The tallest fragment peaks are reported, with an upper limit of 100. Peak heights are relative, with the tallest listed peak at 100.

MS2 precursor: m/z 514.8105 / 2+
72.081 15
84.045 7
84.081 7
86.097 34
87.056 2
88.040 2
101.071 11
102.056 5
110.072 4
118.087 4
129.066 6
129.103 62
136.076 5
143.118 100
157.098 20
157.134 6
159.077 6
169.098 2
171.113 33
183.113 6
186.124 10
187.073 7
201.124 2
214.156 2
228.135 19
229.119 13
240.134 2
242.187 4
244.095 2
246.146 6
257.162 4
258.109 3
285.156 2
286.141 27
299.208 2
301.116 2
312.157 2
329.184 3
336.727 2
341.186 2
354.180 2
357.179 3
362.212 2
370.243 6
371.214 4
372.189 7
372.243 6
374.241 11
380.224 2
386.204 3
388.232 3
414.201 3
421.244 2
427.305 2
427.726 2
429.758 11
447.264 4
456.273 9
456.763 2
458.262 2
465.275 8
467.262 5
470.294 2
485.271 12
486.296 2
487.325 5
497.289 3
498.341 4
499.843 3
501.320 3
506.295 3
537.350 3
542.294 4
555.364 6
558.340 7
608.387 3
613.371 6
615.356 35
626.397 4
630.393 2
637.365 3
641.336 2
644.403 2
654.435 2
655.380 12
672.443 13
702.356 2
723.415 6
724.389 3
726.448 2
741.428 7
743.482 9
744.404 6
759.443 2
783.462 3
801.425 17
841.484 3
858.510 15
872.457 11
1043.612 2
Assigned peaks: 118.087: y1 +V; 246.146: y2 +Q; 374.241: y3 +K; 487.325: y4 +I; 672.443: y6 +GK; 336.727: y6^2; 743.482: y7 +A; 372.243: y7^2; 858.510: y8 +D; 429.758: y8^2; 486.296: y9^2 +L; 171.113: b2 +GL; 286.141: b3 +D; 357.179: b4 +A; 414.201: b5 +G; 542.294: b6 +K; 655.380: b7 +I; 456.273: b9^2 +KQ; 228.135: y2-H2O; 229.119: y2-NH3; 470.294: y4-NH3; 726.448: y7-NH3; 841.484: y8-NH3; 421.244: y8-NH3^2; 637.365: b7-H2O; 447.264: b9-H2O^2; 143.118: a2; 329.184: a4; 386.204: a5; 506.295: p-NH3^2; 129.066: int AG; 159.077: int DA-CO; 186.124: int GK; 187.073: int DA; 242.187: int KI; 244.095: int DAG; 257.162: int KQ; 299.208: int GKI; 370.243: int IKQ; 372.189: int DAGK; 427.305: int GKIK; 498.341: int KIKQ; 72.081: imm V; 84.045: imm Q-NH3; 84.081: imm K-NH3; 86.097: imm L/I; 88.040: imm D; 101.071: imm Q
Call: GLDAGKIKQV
Reliability: secure
PTMs: none | Chemical formula: C45H81N13O14 | Mass error: +3.7 ppm | Matched intensity: 60% | Observed mass: 1027.606 Da

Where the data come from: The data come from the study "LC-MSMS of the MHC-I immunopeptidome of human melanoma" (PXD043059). Species sampled: Homo sapiens. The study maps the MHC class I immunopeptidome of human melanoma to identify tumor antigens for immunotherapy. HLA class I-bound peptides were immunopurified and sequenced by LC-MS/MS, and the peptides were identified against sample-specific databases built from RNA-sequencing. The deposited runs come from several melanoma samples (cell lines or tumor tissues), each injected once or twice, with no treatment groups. Sample details: extract: MHC class I immunoprecipitated peptides. The experiment did not involve protease digestion of the sample. Mass spectrometer: orbitrap.